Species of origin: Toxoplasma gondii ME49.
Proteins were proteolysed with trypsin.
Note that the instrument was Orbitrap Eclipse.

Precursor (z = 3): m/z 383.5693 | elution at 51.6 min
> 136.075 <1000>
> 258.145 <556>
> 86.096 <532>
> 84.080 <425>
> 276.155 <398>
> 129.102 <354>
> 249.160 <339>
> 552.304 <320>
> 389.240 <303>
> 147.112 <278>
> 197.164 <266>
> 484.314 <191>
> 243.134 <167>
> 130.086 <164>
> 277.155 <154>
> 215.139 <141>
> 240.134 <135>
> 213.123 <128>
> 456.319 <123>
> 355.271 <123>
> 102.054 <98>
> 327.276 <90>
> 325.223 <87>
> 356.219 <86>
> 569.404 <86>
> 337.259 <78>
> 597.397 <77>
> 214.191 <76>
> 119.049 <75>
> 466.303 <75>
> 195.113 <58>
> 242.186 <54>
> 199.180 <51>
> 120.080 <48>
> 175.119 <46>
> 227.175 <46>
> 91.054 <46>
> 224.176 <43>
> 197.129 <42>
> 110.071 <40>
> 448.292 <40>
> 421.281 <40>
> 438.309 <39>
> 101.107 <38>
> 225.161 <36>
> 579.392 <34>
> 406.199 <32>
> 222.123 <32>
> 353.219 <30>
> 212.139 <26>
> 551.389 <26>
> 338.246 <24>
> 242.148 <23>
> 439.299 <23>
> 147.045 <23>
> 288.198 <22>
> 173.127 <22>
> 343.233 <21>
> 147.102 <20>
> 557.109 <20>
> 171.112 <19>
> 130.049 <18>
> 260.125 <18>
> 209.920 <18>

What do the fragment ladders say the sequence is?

Taking the precursor at m/z 383.5693 with its charge of 3+, we get a neutral mass of 1147.686 Da.

y ions in order from the C-terminus, measured from water plus a proton (19.018):
y1 147.112: +128.094 = K
y2 276.155: +129.043 = E
y3 389.240: +113.085 = L/I
y4 552.304: +163.064 = Y
From the final y ion to the whole peptide (MH+): 596.39 = an open gap

b series, reading in from the N-terminus, initial value a proton (1.007):
b2 242.186: +241.179 = a gap that may be K + L/I (this step gives no order)
b3 355.271: +113.085 = L/I
b4 484.314: +129.043 = E
b5 597.397: +113.083 = L/I

So far the sequence reads {241.179}LELYLEK, with masses in place of the unread parts. I and L are not distinguished.

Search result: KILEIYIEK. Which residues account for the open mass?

KI accounts for the 241.179 gap (calc. 241.179).
The peptide's calculated mass is 1147.685 Da.

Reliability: very high, 99%
Peak identities: y1 147.112; y2 276.155; y3 389.240; y4 552.304; b2 242.186; b3 355.271; b4 484.314; b5 597.397; y1-H2O 129.102; y1-NH3 130.086; y2-H2O 258.145; b2-H2O 224.176; b2-NH3 225.161; b3-H2O 337.259; b3-NH3 338.246; b4-H2O 466.303; b5-H2O 579.392; a1 101.107; a2 214.191; a3 327.276; a4 456.319; a5 569.404; internal IL-CO 199.180; internal LE-CO 215.139; internal IL 227.175; internal LE 243.134; internal IY-CO 249.160; internal IY 277.155; internal ILE 356.219; internal EIY 406.199; immonium K-NH3 84.080; immonium L/I 86.096; immonium E 102.054; immonium Y 136.075